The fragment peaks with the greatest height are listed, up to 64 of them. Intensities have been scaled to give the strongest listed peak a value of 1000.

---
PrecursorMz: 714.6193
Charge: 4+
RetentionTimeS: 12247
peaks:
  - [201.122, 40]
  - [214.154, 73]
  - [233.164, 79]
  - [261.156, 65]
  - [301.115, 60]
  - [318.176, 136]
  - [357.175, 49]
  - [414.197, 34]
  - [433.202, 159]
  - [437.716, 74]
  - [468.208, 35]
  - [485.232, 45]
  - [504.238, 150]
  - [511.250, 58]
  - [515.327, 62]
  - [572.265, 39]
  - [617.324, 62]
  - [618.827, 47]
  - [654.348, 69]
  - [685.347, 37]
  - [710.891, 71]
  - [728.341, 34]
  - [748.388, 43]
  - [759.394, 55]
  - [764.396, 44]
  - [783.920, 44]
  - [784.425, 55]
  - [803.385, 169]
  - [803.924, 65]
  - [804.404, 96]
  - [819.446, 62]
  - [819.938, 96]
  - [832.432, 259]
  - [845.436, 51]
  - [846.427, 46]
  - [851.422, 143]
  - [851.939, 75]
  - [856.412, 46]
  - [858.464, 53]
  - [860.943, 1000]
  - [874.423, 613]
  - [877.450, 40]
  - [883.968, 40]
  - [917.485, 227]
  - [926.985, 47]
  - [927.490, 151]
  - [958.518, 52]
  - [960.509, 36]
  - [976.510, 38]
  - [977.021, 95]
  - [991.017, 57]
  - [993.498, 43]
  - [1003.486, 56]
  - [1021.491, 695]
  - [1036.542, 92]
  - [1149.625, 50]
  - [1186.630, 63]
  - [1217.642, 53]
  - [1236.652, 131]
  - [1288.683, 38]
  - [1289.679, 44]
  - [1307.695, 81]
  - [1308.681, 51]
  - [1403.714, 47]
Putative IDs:
1. KAVSADSSGAFIGGGELASLK(+58.01)SFIADGNK: 0.25
Observed mass: 2854.448 Da
Assignments: 261.16 -> y2+, 301.12 -> int. GGGE, 318.18 -> y3+, 357.18 -> int. GGEL, 433.20 -> y4+, 437.72 -> b10++, 504.24 -> y5+, 511.25 -> b11++, 617.32 -> y6+, 764.40 -> y7+, 803.39 -> b9+, 846.43 -> a10+, 851.42 -> y8+, 856.41 -> b10-H2O+, 874.42 -> b10+, 993.50 -> a11+, 1003.49 -> b11-H2O+, 1021.49 -> b11+, 1308.68 -> y12+

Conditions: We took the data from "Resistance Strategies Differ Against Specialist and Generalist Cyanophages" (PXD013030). Sample details: organism: Synechococcus; treatment: cyanophage infection. The protease used was trypsin. Which instrument and fragmentation? Q Exactive and HCD.